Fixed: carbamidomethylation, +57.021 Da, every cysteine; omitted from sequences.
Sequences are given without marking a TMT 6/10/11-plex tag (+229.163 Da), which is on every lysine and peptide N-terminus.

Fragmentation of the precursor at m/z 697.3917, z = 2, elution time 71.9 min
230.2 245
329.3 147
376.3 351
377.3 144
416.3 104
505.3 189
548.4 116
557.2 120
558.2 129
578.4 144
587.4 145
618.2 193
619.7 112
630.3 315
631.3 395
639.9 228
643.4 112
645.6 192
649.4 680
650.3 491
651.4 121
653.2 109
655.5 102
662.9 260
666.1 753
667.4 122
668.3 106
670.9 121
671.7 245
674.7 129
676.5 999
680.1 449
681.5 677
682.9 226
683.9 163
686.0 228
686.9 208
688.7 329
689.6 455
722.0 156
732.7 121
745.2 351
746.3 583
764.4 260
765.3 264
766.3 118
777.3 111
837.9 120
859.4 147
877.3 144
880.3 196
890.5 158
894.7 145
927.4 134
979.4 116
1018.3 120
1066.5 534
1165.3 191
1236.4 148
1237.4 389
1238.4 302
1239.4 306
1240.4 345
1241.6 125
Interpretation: VSVDDLCK - very high, 98%
Modified residues: only the fixed ones; Molecular formula: C54[13C]8H106N12[15N]2O19S; Theoretical neutral mass: 1392.7688 Da; Error: +0.0 ppm; Cleavages seen: 5 of 7; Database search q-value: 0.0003; Protein: Serine/threonine-protein kinase SMG1 (SMG1, Q96Q15); Precursor neutral mass: 1392.769 Da; Order taken from the database: V3-D4, L6-C7
Assigned peaks: y1 (376.3); y3 (649.4); y4 (764.4); b1 (329.3); b2 (416.3); b4 (630.3); b5 (745.2); y3-H2O (631.3); prec-H2O^2+ (688.7)

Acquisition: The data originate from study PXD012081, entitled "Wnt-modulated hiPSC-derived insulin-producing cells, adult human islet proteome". The sample is from Homo sapiens. Experimental condition: run type: fraction series; material: hiPSC-derived pancreatic endocrine cells and adult pancreatic islets (mixed in TMT pool); extract: basic pH reversed-phase peptide fraction. The peptides come from proteins digested with trypsin. Instrument and fragmentation method: Orbitrap Fusion, CID. Low-resolution MS/MS; allow 0.5 m/z on fragment masses.